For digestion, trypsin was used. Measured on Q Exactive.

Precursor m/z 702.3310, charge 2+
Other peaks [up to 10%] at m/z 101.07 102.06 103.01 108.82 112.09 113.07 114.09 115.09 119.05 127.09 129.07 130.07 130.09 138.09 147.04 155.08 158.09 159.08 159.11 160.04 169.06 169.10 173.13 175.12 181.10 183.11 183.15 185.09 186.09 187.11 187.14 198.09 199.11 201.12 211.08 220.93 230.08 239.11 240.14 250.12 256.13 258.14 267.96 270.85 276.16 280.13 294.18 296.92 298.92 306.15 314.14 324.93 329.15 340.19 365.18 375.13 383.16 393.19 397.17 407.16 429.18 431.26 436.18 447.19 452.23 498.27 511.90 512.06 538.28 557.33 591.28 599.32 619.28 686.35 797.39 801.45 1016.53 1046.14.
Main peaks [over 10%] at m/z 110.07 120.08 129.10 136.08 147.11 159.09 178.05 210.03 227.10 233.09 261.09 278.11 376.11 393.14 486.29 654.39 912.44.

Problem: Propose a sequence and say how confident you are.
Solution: YNDVPESTGFFK
Certainty: 99%

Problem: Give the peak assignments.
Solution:
147.11	y1
294.18	y2
498.27	y4
599.32	y5
686.35	y6
912.44	y8
278.11	b2
393.14	b3
129.10	y1-H2O
130.09	y1-NH3
797.39	y7-H2O
261.09	b2-NH3
375.13	b3-H2O
376.11	b3-NH3
250.12	a2
199.11	int PE-CO
227.10	int PE
230.08	int ND
306.15	int TGF
314.14	int PES
329.15	int NDV
619.28	int PESTGF
102.06	imm(E)
120.08	imm(F)
136.08	imm(Y)

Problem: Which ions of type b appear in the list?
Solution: b2 and b3.